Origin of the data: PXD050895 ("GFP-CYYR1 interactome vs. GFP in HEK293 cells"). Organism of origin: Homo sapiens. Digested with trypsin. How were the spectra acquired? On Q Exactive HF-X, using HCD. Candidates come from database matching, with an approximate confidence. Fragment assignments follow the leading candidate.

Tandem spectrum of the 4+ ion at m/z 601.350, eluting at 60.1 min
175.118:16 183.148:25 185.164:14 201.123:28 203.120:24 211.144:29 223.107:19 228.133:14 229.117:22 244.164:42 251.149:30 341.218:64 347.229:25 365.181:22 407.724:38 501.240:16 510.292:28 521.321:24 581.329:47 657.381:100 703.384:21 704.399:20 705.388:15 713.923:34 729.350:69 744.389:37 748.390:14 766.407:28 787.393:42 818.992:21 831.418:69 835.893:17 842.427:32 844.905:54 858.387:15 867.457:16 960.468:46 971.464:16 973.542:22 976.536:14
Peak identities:
| m/z | ion |
|---|---|
| 244.164 | y2 |
| 251.149 | b2 |
| 341.218 | y3 |
| 657.381 | y11^2 |
| 713.923 | y12^2 |
| 748.390 | b7-18 |
| 766.407 | b7 |
| 818.992 | y14^2 |
| 976.536 | b9 |
Sequence: IHISVSEPIIPFRETITKPPK
Probability correct: 0.90
Modifications: none | Chemical formula: C112H184N28O30 | Bonds covered: 6 of 20 | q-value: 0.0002 | From protein: Elongation factor-like GTPase 1 (EFL1, Q7Z2Z2) | Residues: 681-701 | Taxon: Homo sapiens | Residues whose order the peaks leave open: I1-H2, I3-E7, P8-I9, P11-K18, P20-K21
Probable second peptide in the scan: IDTRNELESYAYSLK/3 at m/z 601.30, with b2 229.117, y3 347.229, y4 510.292, y5 581.329, b6 729.350, y6 744.389, y7 831.418, y8 960.468